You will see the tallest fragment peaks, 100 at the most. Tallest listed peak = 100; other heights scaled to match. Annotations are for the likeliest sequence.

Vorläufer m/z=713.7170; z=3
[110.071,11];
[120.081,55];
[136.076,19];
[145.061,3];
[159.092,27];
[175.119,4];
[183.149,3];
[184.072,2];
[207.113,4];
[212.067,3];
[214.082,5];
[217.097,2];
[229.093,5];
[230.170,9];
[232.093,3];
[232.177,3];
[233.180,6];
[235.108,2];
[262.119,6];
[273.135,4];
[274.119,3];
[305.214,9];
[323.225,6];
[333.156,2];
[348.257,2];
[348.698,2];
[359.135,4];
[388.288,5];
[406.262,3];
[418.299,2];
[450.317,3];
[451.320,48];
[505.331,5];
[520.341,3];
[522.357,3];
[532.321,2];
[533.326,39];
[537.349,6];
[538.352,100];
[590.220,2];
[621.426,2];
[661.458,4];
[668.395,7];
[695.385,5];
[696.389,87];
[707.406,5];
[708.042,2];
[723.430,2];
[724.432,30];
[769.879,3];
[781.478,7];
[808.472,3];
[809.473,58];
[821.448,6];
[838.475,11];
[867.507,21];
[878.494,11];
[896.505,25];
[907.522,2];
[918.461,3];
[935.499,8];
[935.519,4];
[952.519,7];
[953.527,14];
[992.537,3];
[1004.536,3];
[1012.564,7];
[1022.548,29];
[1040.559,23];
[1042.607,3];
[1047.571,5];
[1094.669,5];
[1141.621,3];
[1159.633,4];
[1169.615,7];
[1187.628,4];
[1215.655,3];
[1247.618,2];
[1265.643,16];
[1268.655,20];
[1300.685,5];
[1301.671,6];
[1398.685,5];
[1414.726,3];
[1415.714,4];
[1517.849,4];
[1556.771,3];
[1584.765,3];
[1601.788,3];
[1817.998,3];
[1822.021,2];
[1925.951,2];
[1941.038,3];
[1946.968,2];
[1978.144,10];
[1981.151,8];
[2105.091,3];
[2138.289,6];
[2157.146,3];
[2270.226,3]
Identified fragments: 451.32 y1, 538.35 y2, 724.43 y3, 838.48 y4, 952.52 y5, 533.33 b2, 696.39 b3, 809.47 b4, 896.51 b5, 953.53 b6, 1040.56 b7, 1187.63 b8, 1301.67 b9, 1415.71 b10, 1601.79 b11, 520.34 y2-H2O, 707.41 y3-NH3, 821.45 y4-NH3, 935.50 y5-NH3, 878.49 b5-H2O, 935.52 b6-H2O, 1022.55 b7-H2O, 1169.62 b8-H2O, 1398.69 b10-NH3, 1584.77 b11-NH3, 406.26 a1, 505.33 a2, 668.40 a3, 781.48 a4, 1012.56 a7, 1159.63 a8, 708.04 prec-NH3(3+), 145.06 int(SG), 207.11 int(SF-CO), 214.08 int(SGS-H2O), 217.10 int(SF-H2O), 229.09 int(NN), 232.09 int(SGS), 235.11 int(SF), 262.12 int(FN), 274.12 int(WS), 120.08 F immonium, 136.08 Y immonium, 159.09 W immonium, 305.21 intact tag
Peptide matches:
1. (+304.21)-EVYLSGSFNNWSK(+304.21)	99%
Mods: a TMTpro tag on the N-terminus and a TMTpro tag on K13
Elemental formula: C86[13C]14H149N19[15N]4O28
Theoretical neutral mass: 2138.1293 Da
Backbone bonds with an ion: 11 of 12
Species: Rattus norvegicus
Measured neutral mass: 2138.129 Da
Residues the ladder does not order: E1-V2

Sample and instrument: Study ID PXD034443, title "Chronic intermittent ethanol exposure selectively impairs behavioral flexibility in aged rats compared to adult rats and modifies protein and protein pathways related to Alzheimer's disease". The biological material was derived from Rattus norvegicus. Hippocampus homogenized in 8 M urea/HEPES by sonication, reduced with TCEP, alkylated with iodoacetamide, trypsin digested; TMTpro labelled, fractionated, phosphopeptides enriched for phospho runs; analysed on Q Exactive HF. Experimental condition: material: hippocampus; time: aged (70 weeks old at start); tmt mix: ethanol gavage and water gavage rats; fraction: 10. Digestion: trypsin. The spectra were recorded on Q Exactive HF.